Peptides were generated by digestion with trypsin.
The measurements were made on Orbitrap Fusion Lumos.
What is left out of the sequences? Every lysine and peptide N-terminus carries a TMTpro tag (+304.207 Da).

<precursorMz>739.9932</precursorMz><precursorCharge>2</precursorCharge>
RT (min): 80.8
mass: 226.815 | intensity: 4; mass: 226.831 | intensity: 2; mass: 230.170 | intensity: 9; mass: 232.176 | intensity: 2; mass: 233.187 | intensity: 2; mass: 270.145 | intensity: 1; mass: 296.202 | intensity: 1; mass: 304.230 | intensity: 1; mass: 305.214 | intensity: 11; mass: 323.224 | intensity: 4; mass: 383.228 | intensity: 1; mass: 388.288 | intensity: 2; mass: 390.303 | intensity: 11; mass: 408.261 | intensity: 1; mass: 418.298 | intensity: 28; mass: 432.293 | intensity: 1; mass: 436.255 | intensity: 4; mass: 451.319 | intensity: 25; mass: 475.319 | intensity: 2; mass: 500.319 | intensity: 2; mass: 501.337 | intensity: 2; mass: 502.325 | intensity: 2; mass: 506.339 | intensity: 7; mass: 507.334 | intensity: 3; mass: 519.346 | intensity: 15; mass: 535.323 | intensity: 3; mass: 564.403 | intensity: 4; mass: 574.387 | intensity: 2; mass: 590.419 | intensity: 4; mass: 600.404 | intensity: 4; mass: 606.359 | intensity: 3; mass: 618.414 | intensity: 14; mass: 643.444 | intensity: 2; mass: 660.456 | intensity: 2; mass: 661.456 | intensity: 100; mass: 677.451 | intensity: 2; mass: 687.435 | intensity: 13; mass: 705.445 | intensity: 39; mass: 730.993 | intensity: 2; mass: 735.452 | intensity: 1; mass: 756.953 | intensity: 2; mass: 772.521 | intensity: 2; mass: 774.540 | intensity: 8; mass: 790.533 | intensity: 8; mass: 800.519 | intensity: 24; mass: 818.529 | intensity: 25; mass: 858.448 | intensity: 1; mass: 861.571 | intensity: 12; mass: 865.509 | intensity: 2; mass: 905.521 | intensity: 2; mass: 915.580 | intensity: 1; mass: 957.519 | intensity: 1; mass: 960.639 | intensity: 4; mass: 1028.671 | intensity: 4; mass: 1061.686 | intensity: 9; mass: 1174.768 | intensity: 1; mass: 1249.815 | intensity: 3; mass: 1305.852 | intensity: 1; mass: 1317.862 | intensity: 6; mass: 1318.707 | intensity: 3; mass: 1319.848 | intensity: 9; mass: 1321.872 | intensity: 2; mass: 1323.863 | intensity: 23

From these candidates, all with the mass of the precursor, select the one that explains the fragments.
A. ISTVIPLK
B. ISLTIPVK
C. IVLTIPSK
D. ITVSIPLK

(D)
Matching the b and y ions to the spectrum gives 10 for A, 6 for B, 4 for C and 14 for D.

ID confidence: near certain
Identified fragments:
m/z 305.21: cleaved tag
m/z 390.30: a1
m/z 418.30: b1
m/z 451.32: y1
m/z 501.34: b2-H2O
m/z 519.35: b2
m/z 564.40: y2
m/z 590.42: a3
m/z 600.40: b3-H2O
m/z 618.41: b3
m/z 643.44: y3-H2O
m/z 661.46: y3
m/z 677.45: a4
m/z 687.44: b4-H2O
m/z 705.45: b4
m/z 730.99: parent-H2O++
m/z 774.54: y4
m/z 790.53: a5
m/z 800.52: b5-H2O
m/z 818.53: b5
m/z 861.57: y5
m/z 915.58: b6
m/z 960.64: y6
m/z 1028.67: b7
m/z 1061.69: y7